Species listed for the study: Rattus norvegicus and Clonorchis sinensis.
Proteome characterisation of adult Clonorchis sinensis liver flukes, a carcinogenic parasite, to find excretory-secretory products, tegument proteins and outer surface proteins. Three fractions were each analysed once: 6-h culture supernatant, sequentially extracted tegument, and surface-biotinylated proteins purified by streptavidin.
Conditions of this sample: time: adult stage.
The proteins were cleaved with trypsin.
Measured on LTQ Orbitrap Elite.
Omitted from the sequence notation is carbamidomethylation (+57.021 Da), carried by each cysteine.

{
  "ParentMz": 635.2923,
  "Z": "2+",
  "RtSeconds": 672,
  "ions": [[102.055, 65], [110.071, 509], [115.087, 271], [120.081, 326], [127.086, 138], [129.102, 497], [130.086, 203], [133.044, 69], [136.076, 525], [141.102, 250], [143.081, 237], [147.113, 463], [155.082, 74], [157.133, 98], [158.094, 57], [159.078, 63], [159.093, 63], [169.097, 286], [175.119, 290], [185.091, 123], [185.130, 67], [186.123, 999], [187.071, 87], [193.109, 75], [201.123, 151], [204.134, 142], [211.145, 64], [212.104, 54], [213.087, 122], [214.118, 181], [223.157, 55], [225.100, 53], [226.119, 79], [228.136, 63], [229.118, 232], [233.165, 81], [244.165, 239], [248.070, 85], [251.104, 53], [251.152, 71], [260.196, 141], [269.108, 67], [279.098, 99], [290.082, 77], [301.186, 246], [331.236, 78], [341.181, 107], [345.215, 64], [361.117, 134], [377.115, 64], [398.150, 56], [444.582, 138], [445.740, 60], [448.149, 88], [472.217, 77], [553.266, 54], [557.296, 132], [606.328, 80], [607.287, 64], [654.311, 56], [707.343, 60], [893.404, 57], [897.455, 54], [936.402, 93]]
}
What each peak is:
immonium E	102.055
y1-H2O+	129.102
y1-NH3+	130.086
immonium C(cam)	133.044
immonium Y	136.076
y1+	147.113
a2+	186.123
b2+	214.118
y2+	260.196
y3+	331.236
CEA internal	361.117
SCE internal	377.115
ASCE internal	448.149
y6+	707.343
y8+	893.404
Potential peptides:
- NVYDASCEAIK (prob. 0.99)
Modifications: only the fixed ones | Theoretical neutral mass: 1268.5707 Da | Precursor error: -0.5 ppm | Bond coverage: 6 of 10 | Measured neutral mass: 1268.570 Da